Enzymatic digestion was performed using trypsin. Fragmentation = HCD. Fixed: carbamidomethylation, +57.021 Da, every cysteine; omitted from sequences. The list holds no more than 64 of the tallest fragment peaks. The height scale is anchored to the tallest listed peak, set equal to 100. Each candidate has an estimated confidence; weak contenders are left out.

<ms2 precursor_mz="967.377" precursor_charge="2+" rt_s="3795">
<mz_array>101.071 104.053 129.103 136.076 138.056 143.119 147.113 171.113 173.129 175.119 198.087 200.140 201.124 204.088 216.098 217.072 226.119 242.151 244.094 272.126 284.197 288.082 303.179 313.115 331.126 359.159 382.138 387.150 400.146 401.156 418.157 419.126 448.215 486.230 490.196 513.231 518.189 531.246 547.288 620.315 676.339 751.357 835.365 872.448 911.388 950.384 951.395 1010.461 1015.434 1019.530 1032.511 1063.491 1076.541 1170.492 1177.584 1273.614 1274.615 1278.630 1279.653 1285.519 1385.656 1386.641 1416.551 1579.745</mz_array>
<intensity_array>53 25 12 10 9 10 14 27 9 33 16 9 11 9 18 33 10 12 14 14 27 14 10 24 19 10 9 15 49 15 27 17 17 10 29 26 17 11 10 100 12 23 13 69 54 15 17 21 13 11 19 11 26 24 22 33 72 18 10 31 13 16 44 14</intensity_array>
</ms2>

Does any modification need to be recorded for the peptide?
Reportable modification: yes; deamidation on N3.

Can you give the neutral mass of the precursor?
1932.739 Da [(m/z − 1.00728) × 2].

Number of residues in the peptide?
Residues: 16.

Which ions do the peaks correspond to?
| m/z | ion |
|---|---|
| 175.119 | y(1) +R |
| 303.179 | y(2) +Q |
| 620.315 | y(5) +PGY |
| 751.357 | y(6) +M |
| 911.388 | y(7) +C |
| 1010.461 | y(8) +V |
| 1170.492 | y(9) +C |
| 1285.519 | y(10) +D |
| 1416.551 | y(11) +M |
| 419.126 | b(4) |
| 518.189 | b(5) +V |
| 490.196 | a(5) |
| 272.126 | internal N[+0.9840]GV |
| 288.082 | internal DN[+0.9840]G |
| 387.150 | internal DN[+0.9840]GV |
| 101.071 | imm. Q |
| 104.053 | imm. M |
| 136.076 | imm. Y |

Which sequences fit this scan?
MDN[+0.9840]GVMDCVCMPGYQR
Confidence in the match: fairly confident